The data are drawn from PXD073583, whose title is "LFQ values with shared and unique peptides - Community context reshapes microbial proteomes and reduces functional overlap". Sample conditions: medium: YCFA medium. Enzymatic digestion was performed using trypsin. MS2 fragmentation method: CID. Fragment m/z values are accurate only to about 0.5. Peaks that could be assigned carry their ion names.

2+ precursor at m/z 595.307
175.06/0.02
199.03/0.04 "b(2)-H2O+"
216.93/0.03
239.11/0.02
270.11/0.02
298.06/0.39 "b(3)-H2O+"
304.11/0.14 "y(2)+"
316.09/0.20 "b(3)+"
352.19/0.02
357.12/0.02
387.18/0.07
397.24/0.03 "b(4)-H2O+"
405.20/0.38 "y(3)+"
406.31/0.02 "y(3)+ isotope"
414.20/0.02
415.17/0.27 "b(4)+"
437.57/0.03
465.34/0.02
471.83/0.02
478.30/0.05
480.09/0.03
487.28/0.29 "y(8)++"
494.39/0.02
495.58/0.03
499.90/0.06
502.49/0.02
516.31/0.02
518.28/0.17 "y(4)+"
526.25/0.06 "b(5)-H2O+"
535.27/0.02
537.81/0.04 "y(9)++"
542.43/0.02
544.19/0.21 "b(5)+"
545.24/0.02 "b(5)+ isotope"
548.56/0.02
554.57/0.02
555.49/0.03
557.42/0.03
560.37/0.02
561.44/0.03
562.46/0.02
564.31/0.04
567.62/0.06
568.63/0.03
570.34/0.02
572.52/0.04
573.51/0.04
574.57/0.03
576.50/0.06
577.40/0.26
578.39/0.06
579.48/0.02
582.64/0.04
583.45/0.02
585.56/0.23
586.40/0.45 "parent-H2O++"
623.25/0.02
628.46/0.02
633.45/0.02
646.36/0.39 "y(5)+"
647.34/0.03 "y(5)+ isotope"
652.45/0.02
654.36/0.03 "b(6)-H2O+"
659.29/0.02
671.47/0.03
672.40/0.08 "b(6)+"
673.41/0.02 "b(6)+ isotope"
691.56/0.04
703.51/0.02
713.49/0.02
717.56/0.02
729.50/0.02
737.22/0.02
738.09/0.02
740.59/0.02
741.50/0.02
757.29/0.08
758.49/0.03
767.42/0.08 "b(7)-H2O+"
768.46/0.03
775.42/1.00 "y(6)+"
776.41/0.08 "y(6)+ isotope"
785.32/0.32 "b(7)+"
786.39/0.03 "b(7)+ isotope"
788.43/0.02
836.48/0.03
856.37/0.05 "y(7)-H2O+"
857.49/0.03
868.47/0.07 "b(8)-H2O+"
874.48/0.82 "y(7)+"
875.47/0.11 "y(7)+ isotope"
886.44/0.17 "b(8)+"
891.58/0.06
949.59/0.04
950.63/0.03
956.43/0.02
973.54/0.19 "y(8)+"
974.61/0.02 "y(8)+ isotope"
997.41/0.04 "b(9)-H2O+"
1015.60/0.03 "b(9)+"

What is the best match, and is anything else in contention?
DTVVEQLTER
Reliability: 99%